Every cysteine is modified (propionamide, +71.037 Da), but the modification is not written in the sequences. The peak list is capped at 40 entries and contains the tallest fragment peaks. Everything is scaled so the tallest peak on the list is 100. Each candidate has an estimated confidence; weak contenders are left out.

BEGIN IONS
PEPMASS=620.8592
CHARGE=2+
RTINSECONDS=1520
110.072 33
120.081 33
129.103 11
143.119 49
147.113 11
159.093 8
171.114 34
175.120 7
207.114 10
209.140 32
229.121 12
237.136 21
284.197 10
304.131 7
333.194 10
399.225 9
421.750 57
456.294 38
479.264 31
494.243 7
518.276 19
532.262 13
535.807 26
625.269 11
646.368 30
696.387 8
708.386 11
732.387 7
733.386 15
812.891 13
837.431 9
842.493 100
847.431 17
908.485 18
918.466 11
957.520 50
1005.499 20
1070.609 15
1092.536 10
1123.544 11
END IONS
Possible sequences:
#1 GLIDPVKGQWK, probability 99%
Molecular formula: C58H93N15O15; Explained intensity: 58%; Specificity: one end was not made by the enzyme; Order not shown by the fragments: G1-L2, P5-V6, G8-Q9
Assignments: y1-H2O at 129.103, a2 at 143.119, y1 at 147.113, immonium W at 159.093, b2 at 171.114, internal ID at 229.121, b3 at 284.197, y2 at 333.194, b4 at 399.225, y7 2+ at 421.750, y8 2+ at 479.264, y4 at 518.276, y9 2+ at 535.807, y5 at 646.368, internal PVKGQW at 696.387, y7 at 842.493, y8 at 957.520, y9 at 1070.609

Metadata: The sample under study is from Desulfofundulus sp. TPOSR. Digestion was done with trypsin. Mass spectrometer Orbitrap Exploris 480, fragmentation HCD.